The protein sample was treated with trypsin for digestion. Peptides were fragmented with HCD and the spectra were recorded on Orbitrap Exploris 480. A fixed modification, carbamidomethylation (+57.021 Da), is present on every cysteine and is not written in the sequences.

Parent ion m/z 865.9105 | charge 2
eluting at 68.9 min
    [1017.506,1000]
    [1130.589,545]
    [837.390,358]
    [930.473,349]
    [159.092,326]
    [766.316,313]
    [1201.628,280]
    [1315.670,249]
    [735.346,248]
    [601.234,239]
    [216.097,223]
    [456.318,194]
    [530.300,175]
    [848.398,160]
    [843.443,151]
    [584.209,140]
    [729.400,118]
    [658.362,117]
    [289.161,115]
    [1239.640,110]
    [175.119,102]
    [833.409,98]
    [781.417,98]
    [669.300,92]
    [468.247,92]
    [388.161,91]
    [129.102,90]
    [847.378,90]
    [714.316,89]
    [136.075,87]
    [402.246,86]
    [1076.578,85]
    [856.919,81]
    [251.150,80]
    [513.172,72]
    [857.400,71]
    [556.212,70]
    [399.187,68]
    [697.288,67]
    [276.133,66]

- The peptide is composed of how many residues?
  Residues: 17.

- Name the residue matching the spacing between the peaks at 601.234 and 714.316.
  The observed gap, 113.082, agrees with the residue mass of leucine or isoleucine (L/I), 113.084.

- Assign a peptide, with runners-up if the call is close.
  DGGWNALSSNAQGAINR
Assignment confidence: 99%

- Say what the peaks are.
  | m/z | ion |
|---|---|
| 159.09 | Imm-W |
| 175.12 | y1 |
| 289.16 | y2 |
| 402.25 | y3 |
| 513.17 | b5-NH3 |
| 530.30 | y5 |
| 584.21 | b6-NH3 |
| 601.23 | b6 |
| 658.36 | y6 |
| 697.29 | b7-NH3 |
| 714.32 | b7 |
| 729.40 | y7 |
| 843.44 | y8 |
| 857.40 | precursor-NH3++ |
| 930.47 | y9 |
| 1017.51 | y10 |
| 1130.59 | y11 |
| 1201.63 | y12 |
| 1315.67 | y13 |

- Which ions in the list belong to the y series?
  y1, y2, y3, y5, y6, y7, y8, y9, y10, y11, y12 and y13.